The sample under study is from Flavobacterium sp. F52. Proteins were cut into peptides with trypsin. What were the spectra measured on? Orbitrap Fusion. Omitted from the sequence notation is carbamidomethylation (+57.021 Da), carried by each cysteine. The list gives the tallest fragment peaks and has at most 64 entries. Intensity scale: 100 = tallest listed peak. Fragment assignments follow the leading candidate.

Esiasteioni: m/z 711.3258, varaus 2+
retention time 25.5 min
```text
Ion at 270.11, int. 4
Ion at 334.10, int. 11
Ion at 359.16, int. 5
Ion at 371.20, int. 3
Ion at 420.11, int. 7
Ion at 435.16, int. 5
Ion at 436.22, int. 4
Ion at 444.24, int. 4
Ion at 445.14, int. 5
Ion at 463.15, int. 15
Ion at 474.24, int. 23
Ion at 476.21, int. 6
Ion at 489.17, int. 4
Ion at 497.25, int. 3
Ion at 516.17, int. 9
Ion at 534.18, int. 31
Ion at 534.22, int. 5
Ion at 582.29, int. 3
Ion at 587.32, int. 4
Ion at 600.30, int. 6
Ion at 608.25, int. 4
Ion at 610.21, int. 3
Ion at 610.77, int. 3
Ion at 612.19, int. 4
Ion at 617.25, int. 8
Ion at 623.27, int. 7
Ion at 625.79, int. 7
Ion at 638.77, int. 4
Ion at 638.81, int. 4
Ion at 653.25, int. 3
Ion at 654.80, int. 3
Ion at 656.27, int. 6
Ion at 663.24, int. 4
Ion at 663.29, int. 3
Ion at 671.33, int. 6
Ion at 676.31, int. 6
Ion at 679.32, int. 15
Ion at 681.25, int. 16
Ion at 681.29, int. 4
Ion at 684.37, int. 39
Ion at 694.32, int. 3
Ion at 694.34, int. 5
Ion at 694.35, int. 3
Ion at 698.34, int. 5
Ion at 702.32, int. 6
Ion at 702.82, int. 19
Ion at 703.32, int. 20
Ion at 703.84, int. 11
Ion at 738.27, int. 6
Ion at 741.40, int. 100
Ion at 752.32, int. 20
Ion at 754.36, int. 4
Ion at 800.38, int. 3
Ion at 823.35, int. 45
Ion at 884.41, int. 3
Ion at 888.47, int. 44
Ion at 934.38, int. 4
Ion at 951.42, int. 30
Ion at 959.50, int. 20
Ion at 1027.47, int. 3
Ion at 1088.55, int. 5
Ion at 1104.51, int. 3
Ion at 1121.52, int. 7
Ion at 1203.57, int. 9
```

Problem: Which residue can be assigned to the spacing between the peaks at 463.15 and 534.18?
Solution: The match is alanine (A): gap 71.03, residue mass 71.04.

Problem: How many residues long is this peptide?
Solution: Peptide length = 13 residues.

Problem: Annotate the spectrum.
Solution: 474.24 y4, 587.32 y5, 684.37 y6, 741.40 y7, 371.20 y7(2+), 888.47 y8, 959.50 y9, 1088.55 y10, 1203.57 y11, 334.10 b3, 463.15 b4, 534.18 b5, 681.25 b6, 738.27 b7, 436.22 y8-NH3(2+), 270.11 b3-CH4SO, 445.14 b4-H2O, 516.17 b5-H2O, 617.25 b6-CH4SO, 663.24 b6-H2O, 884.41 b9-CH4SO, 653.25 a6, 679.32 parent-CH4SO(2+), 702.32 parent-H2O(2+), 702.82 parent-NH3(2+), 703.32 parent-NH3(2+) M+1

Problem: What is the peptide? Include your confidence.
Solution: AM(+15.99)DEAFGPLGNQR, secure, 99%

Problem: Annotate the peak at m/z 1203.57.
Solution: mz=1203.57; ion=y11; description=the last 11 residues (DEAFGPLGNQR), charge 1+

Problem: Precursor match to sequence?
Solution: Using the theoretical m/z of 711.3275, one obtains an error of -2.4 ppm.

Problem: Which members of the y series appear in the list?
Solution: y4, y5, y6, y7, y8, y9, y10 and y11.